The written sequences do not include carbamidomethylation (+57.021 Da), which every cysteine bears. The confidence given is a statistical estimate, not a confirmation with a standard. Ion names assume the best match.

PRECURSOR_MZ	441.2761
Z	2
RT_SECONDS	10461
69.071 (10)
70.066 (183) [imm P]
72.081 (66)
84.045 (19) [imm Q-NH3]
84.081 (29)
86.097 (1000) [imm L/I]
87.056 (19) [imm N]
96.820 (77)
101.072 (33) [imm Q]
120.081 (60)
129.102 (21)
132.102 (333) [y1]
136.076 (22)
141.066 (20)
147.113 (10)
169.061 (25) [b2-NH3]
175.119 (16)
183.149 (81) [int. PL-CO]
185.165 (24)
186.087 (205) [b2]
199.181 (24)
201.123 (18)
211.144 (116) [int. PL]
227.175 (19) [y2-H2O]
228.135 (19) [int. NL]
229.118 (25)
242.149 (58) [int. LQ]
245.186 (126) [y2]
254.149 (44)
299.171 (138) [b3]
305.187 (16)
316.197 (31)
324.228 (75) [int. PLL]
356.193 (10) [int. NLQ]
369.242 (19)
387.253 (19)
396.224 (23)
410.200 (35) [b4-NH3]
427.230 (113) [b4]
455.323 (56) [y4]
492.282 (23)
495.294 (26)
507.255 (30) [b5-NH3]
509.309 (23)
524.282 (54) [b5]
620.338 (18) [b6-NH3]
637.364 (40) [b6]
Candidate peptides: {"ANLQPLLI": 0.99}
Chemical formula: C41H72N10O11; Calculated mass: 880.5382 Da; Mass error: -0.6 ppm; Share of listed intensity explained: 81%; Backbone bonds with an ion: 6 of 7; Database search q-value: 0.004

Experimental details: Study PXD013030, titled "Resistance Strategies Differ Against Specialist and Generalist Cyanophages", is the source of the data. Experimental condition: organism: Synechococcus; treatment: cyanophage infection. The peptides come from proteins digested with trypsin. For these measurements the instrument was Q Exactive and fragmentation was done by HCD.